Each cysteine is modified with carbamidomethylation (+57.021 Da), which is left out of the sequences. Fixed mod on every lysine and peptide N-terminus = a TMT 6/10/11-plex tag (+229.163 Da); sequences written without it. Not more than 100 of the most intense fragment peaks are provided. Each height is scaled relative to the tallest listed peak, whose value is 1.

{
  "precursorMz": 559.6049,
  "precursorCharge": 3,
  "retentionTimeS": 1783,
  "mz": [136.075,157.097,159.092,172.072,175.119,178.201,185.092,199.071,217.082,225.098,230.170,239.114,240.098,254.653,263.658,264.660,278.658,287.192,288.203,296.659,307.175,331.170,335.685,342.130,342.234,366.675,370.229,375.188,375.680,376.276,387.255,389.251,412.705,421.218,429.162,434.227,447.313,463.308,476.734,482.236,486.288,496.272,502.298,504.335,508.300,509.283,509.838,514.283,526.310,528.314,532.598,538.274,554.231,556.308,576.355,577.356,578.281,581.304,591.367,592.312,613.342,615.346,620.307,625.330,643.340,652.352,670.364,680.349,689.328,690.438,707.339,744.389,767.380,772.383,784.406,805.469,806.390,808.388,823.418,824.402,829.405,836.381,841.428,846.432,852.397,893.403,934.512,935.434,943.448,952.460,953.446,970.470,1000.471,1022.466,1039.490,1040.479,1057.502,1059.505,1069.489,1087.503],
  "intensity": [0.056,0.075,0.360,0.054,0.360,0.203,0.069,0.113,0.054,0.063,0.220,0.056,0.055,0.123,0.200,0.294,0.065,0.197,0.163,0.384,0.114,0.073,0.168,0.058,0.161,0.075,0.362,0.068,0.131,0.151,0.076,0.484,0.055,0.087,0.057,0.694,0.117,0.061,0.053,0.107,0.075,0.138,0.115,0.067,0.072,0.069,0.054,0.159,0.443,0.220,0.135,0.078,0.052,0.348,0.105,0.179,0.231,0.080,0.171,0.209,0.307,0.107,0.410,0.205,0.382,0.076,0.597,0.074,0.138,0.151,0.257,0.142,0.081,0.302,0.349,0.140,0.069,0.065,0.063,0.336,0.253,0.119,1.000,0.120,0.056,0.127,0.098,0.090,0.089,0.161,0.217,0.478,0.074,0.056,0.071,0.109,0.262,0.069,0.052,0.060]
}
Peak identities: 175.119 y1 +R, 288.203 y2 +I, 389.251 y3 +T, 526.310 y4 +H, 263.658 y4 2+, 613.342 y5 +S, 307.175 y5 2+, 670.364 y6 +G, 335.685 y6 2+, 784.406 y7 +N, 841.428 y8 +G, 421.218 y8 2+, 970.470 y9 +E, 1057.502 y10 +S, 287.192 b1 +G, 434.227 b2 +M(ox), 620.307 b3 +W, 707.339 b4 +S, 836.381 b5 +E, 893.403 b6 +G, 508.300 y4-H2O, 509.283 y4-NH3, 254.653 y4-H2O 2+, 652.352 y6-H2O, 767.380 y7-NH3, 823.418 y8-H2O, 824.402 y8-NH3, 412.705 y8-NH3 2+, 952.460 y9-H2O, 953.446 y9-NH3, 476.734 y9-H2O 2+, 1039.490 y10-H2O, 1040.479 y10-NH3, 370.229 b2-CH4SO, 556.308 b3-CH4SO, 643.340 b4-CH4SO, 689.328 b4-H2O, 772.383 b5-CH4SO, 829.405 b6-CH4SO, 943.448 b7-CH4SO, 1000.471 b8-CH4SO, 1087.503 b9-CH4SO, 592.312 a3, 808.388 a5, 538.274 parent-CH4SO 3+, 172.072 internal GN, 199.071 internal SE-H2O, 217.082 internal SE, 225.098 internal SH, 239.114 internal HT, 159.092 imm(W), 230.170 whole tag
Peptide call: GM(ox)WSEGNGSHTIR, probability 0.99
Modified residues: oxidation on M2
Share of listed intensity explained: 68%
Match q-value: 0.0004
Source protein: Staphylococcal nuclease domain-containing protein 1 (Snd1, Q78PY7)
Species: Mus musculus
Order taken from the database: none

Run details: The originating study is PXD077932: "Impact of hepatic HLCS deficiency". The sample under study is from Mus musculus. Experimental condition: run type: fraction series; material: liver; genotype: Hlcs floxed; time: 24 h fasted; tmt mix: eGFP-injected control and iCre-injected Hlcs liver knockout; fraction: 20. The peptides come from proteins digested with trypsin. Note that the data were acquired on Orbitrap Fusion Lumos with HCD fragmentation.